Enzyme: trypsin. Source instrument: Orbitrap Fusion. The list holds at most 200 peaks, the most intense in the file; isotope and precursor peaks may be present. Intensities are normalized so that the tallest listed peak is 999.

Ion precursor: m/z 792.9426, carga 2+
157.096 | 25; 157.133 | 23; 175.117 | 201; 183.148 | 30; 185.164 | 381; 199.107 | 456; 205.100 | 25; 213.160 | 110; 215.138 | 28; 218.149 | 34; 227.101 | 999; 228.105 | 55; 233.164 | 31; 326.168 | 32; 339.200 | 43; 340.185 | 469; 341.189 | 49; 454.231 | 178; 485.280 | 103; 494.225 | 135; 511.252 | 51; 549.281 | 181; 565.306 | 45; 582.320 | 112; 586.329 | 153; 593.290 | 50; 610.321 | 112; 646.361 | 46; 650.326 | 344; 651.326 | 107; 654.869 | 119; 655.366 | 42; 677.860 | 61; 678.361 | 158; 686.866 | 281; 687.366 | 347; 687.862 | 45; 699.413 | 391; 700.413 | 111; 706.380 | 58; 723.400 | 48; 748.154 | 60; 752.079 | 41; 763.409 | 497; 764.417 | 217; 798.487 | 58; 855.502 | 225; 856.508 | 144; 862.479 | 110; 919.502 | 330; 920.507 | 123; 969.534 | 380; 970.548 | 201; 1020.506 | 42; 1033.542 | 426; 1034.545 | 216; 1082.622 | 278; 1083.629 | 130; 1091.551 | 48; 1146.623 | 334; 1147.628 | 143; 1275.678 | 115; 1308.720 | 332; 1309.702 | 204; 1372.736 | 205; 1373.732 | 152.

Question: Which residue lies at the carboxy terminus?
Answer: Arginine, written R.

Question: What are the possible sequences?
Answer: VIPELNGVLTGM[Oxidation]AVR
Confidence: firm

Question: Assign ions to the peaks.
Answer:
* 157.096 = internal-GV
* 175.117 = y1+
* 185.164 = a2+
* 199.107 = internal-PE-CO
* 213.160 = b2+
* 215.138 = internal-LT
* 227.101 = internal-PE
* 228.105 = internal-PE isotope
* 340.185 = internal-IPE
* 341.189 = internal-IPE isotope
* 454.231 = internal-PELN
* 485.280 = y5-CH4SO+
* 511.252 = internal-PELNG
* 549.281 = y5+
* 565.306 = y11-NH3++
* 586.329 = y6-CH4SO+
* 610.321 = internal-PELNGV
* 650.326 = y6+
* 651.326 = y6+ isotope
* 654.869 = y13-CH4SO++
* 655.366 = y13-CH4SO++ isotope
* 677.860 = y13-H2O++
* 678.361 = y13-NH3++
* 686.866 = y13++
* 687.366 = y13++ isotope
* 687.862 = y13++ 2nd isotope
* 699.413 = y7-CH4SO+
* 700.413 = y7-CH4SO+ isotope
* 706.380 = b7-NH3+
* 723.400 = b7+
* 763.409 = y7+
* 764.417 = y7+ isotope
* 798.487 = y8-CH4SO+
* 855.502 = y9-CH4SO+
* 856.508 = y9-CH4SO+ isotope
* 862.479 = y8+
* 919.502 = y9+
* 920.507 = y9+ isotope
* 1033.542 = y10+
* 1034.545 = y10+ isotope
* 1082.622 = y11-CH4SO+
* 1083.629 = y11-CH4SO+ isotope
* 1146.623 = y11+
* 1147.628 = y11+ isotope
* 1275.678 = y12+
* 1308.720 = y13-CH4SO+
* 1372.736 = y13+
* 1373.732 = y13+ isotope

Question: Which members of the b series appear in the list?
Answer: b2 and b7.